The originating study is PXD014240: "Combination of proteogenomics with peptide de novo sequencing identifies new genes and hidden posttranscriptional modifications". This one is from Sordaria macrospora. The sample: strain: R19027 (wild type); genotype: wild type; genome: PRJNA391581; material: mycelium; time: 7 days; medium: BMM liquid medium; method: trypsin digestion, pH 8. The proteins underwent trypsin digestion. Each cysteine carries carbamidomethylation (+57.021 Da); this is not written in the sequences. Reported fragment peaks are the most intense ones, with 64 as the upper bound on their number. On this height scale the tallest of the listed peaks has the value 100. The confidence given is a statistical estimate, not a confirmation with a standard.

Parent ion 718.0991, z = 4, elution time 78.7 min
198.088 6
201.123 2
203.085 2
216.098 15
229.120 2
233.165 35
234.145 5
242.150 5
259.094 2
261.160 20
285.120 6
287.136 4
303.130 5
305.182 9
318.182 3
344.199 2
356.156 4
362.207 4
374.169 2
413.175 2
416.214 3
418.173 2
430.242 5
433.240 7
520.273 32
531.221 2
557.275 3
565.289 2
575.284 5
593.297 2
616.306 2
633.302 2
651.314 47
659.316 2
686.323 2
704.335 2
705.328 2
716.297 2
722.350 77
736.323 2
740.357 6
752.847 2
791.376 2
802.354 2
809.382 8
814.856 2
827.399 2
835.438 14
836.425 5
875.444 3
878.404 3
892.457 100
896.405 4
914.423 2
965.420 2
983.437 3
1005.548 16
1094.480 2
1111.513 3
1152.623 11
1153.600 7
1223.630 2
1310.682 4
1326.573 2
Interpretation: LFTSGSFSSSQSQSQSAFIGLAMSQASK [very strong, 99%]
Mods: none | Theoretical neutral mass: 2868.3600 Da | Error: +2.5 ppm | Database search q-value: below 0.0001 | Protein: DUF7721 domain-containing protein (SMACR_00186, A0A8S9A4J2) | Position in protein: 155-182 | Neutral mass: 2868.367 Da
Ion assignments: y2 = 234.145, y3 = 305.182, y4 = 433.240, y5 = 520.273, y6 = 651.314, y7 = 722.350, y8 = 835.438, y9 = 892.457, y10 = 1005.548, y11 = 1152.623, y12 = 1223.630, y13 = 1310.682, b2 = 261.160, b3 = 362.207, b6 = 593.297, b7 = 740.357, b8 = 827.399, b9 = 914.423, y4-NH3 = 416.214, y6-H2O = 633.302, y7-H2O = 704.335, y7-NH3 = 705.328, b3-H2O = 344.199, b6-H2O = 575.284, b8-H2O = 809.382, b9-H2O = 896.405, b10-H2O = 983.437, b11-H2O = 1111.513, a2 = 233.165, int SQ-H2O = 198.088, int AM = 203.085, int SQ = 216.098, int GLA = 242.150, int SSQ-H2O = 285.120, int QSA = 287.136, int SSQ = 303.130, int FIG = 318.182, int SQSA = 374.169, int AMSQ = 418.173